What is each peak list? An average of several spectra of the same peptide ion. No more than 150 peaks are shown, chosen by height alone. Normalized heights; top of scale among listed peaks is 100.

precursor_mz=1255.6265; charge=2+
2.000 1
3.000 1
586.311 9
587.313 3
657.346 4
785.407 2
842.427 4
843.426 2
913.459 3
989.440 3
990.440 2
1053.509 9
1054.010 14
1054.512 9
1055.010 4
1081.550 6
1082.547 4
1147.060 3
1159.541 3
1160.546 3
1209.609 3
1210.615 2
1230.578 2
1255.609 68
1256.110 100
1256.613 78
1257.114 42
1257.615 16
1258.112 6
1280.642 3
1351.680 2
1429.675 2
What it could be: {"FASVPC[+57.0215]GGGGVAVAAGAPAAGGAAPAAEAK": 0.90}
Modifications: carbamidomethylation on C6 | Theoretical neutral mass: 2509.2384 Da | Explained intensity: 94% | Bond coverage: 11 of 29 | Order taken from the database: F1-V4, P5-V11, A12-V13, G16-A17, P18-A19, G22-A23, P25-K30
Interpreted peaks: y6 586.31 | y7 657.35 | y9 785.41 | y10 842.43 | y11 913.46 | y13 1081.55 | y15 1209.61 | y16 1280.64 | y17 1351.68 | y26++ 1053.51 | b11 989.44 | b13 1159.54 | b14 1230.58 | b17 1429.68 | p++ 1255.61 | y6 iso1 587.31 | y10 iso1 843.43 | b11 iso1 990.44 | y26++ iso1 1054.01 | y26++ iso2 1054.51 | y26++ iso3 1055.01 | y13 iso1 1082.55 | b13 iso1 1160.55 | y15 iso1 1210.62 | p++ iso1 1256.11 | p++ iso2 1256.61 | p++ iso3 1257.11

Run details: organism=Zea mays. Fragmentation = CID.